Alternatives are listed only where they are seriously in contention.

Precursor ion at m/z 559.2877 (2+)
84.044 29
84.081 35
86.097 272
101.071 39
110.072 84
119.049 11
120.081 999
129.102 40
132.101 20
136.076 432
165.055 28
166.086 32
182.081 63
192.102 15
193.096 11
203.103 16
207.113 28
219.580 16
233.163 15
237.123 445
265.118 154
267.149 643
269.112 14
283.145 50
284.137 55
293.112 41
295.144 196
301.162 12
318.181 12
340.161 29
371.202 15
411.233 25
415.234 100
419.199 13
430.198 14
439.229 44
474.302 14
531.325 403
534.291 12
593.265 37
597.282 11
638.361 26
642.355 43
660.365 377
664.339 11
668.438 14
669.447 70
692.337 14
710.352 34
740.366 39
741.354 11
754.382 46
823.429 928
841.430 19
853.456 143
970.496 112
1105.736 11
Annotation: 132.101 = y1, 474.302 = y4, 531.325 = y5, 660.365 = y6, 823.429 = y7, 970.496 = y8, 295.144 = b2, 642.355 = y6-H2O, 267.149 = a2, 265.118 = internal YE-CO, 293.112 = internal YE, 301.162 = internal GSR, 84.044 = imm E-H2O, 86.097 = imm L/I, 120.081 = imm F, 136.076 = imm Y
Call: FFYEGSRVL [99%]
Molecular formula: C54H76N12O14
Precursor error: +0.4 ppm
Bonds covered: 6 of 8
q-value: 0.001

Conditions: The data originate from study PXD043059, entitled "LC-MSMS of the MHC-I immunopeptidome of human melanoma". This one is from Homo sapiens. Recorded for this sample: extract: MHC class I immunoprecipitated peptides. Enzyme: none (no digestion step). Instrument = orbitrap.